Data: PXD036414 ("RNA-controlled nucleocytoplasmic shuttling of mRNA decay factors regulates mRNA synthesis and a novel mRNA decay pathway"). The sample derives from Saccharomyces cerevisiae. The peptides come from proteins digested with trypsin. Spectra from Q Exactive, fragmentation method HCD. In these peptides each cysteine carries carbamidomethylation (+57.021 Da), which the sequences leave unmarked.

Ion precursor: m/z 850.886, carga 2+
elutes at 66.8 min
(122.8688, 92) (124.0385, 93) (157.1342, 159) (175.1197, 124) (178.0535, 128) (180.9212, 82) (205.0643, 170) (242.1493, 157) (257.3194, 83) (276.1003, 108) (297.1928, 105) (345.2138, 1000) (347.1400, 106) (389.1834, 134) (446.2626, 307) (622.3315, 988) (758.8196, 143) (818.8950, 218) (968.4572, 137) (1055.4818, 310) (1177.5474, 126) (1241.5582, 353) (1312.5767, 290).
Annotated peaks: {"157.1342": "a2", "205.0643": "internal-GM[Oxidation]", "242.1493": "b3", "276.1003": "internal-GM[Oxidation]A", "345.2138": "y3", "389.1834": "b4", "446.2626": "y4", "758.8196": "y14++", "968.4572": "y8", "1055.4818": "y9", "1177.5474": "y11-CH4SO", "1241.5582": "y11", "1312.5767": "y12"}
Putative peptide: ALGM[Oxidation]AGESNM[Oxidation]NFTPTK - secure
Theoretical neutral mass: 1699.7546 Da
Matched intensity: 63%
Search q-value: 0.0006
Precursor neutral mass: 1699.757 Da
Residues the ladder does not order: A1-L2, G6-E7, N9-F12, P14-K16